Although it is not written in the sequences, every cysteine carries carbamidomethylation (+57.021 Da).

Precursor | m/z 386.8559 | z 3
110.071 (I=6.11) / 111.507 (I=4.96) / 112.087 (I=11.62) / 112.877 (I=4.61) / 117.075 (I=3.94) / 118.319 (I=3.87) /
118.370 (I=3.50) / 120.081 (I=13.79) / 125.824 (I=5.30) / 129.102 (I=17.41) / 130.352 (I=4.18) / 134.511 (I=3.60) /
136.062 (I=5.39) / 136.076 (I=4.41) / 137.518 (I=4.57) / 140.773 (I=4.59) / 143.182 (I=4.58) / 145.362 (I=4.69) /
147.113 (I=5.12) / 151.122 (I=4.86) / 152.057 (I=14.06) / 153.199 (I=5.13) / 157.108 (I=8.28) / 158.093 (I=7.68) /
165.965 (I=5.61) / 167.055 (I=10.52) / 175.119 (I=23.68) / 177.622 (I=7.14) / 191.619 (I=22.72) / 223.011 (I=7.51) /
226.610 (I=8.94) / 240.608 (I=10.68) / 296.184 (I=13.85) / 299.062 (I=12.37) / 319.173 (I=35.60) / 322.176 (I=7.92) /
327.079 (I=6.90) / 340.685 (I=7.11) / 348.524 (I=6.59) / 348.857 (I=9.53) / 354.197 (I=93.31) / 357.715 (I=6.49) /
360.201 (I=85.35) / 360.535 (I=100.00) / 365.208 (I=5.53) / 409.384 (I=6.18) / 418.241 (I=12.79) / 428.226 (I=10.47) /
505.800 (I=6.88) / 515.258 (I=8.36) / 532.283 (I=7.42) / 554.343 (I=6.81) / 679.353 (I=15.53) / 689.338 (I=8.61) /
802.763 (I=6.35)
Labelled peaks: 175.119 -> y1 | 319.173 -> y3 | 418.241 -> y4 | 532.283 -> y5 | 679.353 -> y6 | 157.108 -> b2++ | 240.608 -> b3++ | 158.093 -> y1-NH3 | 515.258 -> y5-NH3 | 296.184 -> b2-NH3 | 191.619 -> b3-H3PO4++ | 322.176 -> b5-H3PO4++ | 354.197 -> parent-H3PO4+++ | 112.087 -> Imm-R-NH3 | 120.081 -> Imm-F
Peptide call: RRS(+79.97)FNVGSR
Confidence in the match: 99%
Mods: phosphorylation on S3
Elemental formula: C44H76N19O16P
Backbone bonds with an ion: 6 of 8
Observed mass: 1157.546 Da
Stretches of unproven order: G7-S8

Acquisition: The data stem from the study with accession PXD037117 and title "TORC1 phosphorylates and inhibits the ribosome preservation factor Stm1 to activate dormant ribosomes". The study covers Saccharomyces cerevisiae and Homo sapiens. Sample conditions: extract: phosphopeptides (Fe(III)-IMAC enrichment). Spectra from Orbitrap Fusion Lumos.